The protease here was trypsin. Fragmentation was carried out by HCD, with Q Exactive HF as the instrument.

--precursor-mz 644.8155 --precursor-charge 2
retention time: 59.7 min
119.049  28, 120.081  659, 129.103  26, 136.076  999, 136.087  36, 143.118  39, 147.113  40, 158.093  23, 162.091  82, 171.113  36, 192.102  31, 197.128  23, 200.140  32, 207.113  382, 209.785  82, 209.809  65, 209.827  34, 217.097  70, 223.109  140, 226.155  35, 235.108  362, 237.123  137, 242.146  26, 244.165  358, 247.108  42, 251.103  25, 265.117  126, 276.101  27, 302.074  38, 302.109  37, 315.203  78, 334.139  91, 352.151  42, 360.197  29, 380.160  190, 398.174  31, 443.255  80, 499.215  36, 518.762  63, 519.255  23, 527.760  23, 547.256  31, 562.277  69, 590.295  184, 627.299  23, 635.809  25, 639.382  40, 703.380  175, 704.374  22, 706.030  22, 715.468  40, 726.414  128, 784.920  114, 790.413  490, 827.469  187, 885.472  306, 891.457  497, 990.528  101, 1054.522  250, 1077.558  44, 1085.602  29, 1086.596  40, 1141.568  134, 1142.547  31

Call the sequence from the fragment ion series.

The precursor appears at m/z 644.8155 with charge 2+; its neutral mass is 1287.616 Da.

y series | from C-terminus | start H2O + H+ (19.018):
y1 147.113: +128.095 = K
y2 244.165: +97.052 = P
y3 315.203: +71.038 = A
y4 443.255: +128.052 = Q
y5 590.295: +147.040 = M(+15.99)
y6 703.380: +113.085 = L/I
y7 790.413: +87.033 = S
y8 891.457: +101.044 = T
y9 1054.522: +163.065 = Y
y10 1141.568: +87.046 = S
From the last y ion up to MH+: 147.06 = F

b ladder, read from the N-terminal end, beginning with a proton (1.007):
b2 235.108: +234.101 = perhaps A + Y, or F + S, or H + P (order unknown)
b3 398.174: +163.066 = Y
b4 499.215: +101.041 = T

The matched peptide reads FSYTSIM[+15.9949]QAPK and has a calculated mass of 1287.617 Da. These steps cannot tell L from I.

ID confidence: very high, 99%
Marked peaks: 120.081 Imm-F, 129.103 y1-H2O, 136.076 Imm-Y, 147.113 y1, 207.113 a2, 217.097 b2-H2O, 223.109 internal-SY-CO, 226.155 y2-H2O, 235.108 b2, 237.123 internal-YT-CO, 244.165 y2, 247.108 internal-YT-H2O, 251.103 internal-SY, 265.117 internal-YT, 276.101 internal-M[+15.9949]Q, 315.203 y3, 334.139 internal-SYT-H2O, 352.151 internal-SYT, 380.160 b3-H2O, 398.174 b3, 443.255 y4, 499.215 b4, 518.762 y9-H2O++, 519.255 y9-NH3++, 527.760 y9++, 562.277 y10-H2O++, 590.295 y5, 635.809 parent-H2O++, 639.382 y6-CH4SO, 703.380 y6, 726.414 y7-CH4SO, 790.413 y7, 891.457 y8, 990.528 y9-CH4SO, 1054.522 y9, 1077.558 y10-CH4SO, 1141.568 y10